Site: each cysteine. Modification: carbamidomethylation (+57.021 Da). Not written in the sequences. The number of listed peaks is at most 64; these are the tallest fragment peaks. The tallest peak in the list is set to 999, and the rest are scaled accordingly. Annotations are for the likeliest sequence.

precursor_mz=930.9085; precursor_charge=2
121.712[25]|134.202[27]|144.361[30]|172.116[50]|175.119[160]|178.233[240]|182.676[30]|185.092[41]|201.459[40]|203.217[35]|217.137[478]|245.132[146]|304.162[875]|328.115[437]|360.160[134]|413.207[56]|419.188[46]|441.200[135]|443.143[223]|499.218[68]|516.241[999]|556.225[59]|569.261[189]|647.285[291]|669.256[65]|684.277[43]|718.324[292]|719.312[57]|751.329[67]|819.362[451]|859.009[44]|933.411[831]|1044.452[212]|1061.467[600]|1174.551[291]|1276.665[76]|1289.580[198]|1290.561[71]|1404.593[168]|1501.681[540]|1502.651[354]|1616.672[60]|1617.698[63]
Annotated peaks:
- y1, 175.119
- y2, 304.162
- y3, 419.188
- y4, 516.241
- y5, 647.285
- y6, 718.324
- y7, 819.362
- y8, 933.411
- y9, 1061.467
- y10, 1174.551
- y11, 1289.580
- y12, 1404.593
- y13 2+, 751.329
- y14, 1616.672
- b2, 245.132
- b3, 360.160
- y4-NH3, 499.218
- y9-NH3, 1044.452
- b6-H2O, 669.256
- a2, 217.137
- int(DPD), 328.115
- int(LDPD), 441.200
- int(DPDD), 443.143
Proposed sequence: MLDPDDLQNTAMPDER [99%]
Mods: none
Chemical formula: C75H121N21O30S2
Error: -0.3 ppm
Bonds covered: 14 of 15
Order taken from the database: M1-L2

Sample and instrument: Organisms in this study: Spodoptera frugiperda and Trichoplusia ni. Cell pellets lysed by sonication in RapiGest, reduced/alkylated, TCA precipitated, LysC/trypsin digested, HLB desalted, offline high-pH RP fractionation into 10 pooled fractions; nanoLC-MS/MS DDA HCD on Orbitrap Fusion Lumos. Sample details: strain: High Five; material: cells; extract: tryptic peptides, high pH reversed-phase prefractionated; method: MaxQuant Andromeda peak list, HCD FTMS. Protein digestion was performed with trypsin. Charge deconvolution was applied to those fragments whose charge was readable.